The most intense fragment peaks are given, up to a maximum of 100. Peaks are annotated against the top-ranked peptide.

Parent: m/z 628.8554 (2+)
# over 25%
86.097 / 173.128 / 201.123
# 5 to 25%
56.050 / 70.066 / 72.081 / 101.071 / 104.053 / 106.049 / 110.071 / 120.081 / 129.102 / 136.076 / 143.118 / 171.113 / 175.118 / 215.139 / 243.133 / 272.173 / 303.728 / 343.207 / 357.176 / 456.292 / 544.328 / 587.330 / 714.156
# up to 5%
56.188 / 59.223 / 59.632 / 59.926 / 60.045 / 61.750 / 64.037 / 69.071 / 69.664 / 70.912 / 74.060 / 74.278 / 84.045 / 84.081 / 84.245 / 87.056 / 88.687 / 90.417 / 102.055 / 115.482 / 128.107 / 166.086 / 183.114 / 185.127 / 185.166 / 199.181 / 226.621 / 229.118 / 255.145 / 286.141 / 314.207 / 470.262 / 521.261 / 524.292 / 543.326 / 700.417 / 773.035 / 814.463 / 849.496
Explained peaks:
175.12,y1
272.17,y2
343.21,y3
456.29,y4
587.33,y5
700.42,y6
814.46,y7
201.12,b2
314.21,b3
255.15,y2-NH3
183.11,b2-H2O
74.06,a1
173.13,a2
185.13,int LA
215.14,int LE-CO
243.13,int LE
357.18,int LEN
470.26,int LENI
70.07,P immonium
72.08,V immonium
84.05,E-H2O immonium
86.10,L/I immonium
87.06,N immonium
102.06,E immonium
104.05,M immonium
Proposed sequence: TVLENIMLAPR - 0.99
Mods: none
Molecular formula: C55H97N15O16S
Calculated monoisotopic mass: 1255.6958 Da
Precursor mass error: +0.3 ppm
Cleavages seen: 9 of 10
From protein: ATPase component (GlnQ) (FTRO_0041730, A0A3F3HF74)
Species: Fructobacillus tropaeoli
Residues whose order the peaks leave open: T1-V2

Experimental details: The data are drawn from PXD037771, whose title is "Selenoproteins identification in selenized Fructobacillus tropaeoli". This one is from Fructobacillus tropaeoli. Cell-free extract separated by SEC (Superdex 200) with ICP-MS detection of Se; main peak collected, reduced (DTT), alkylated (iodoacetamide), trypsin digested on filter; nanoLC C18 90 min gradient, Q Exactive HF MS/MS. The sample: strain: CRL 2034; material: cell-free extract; medium: MRSf; time: 24 h growth; extract: size-exclusion chromatography selenium peak fraction, trypsin digest. Digestion of the proteins employed trypsin. Measured on Q Exactive HF (HCD).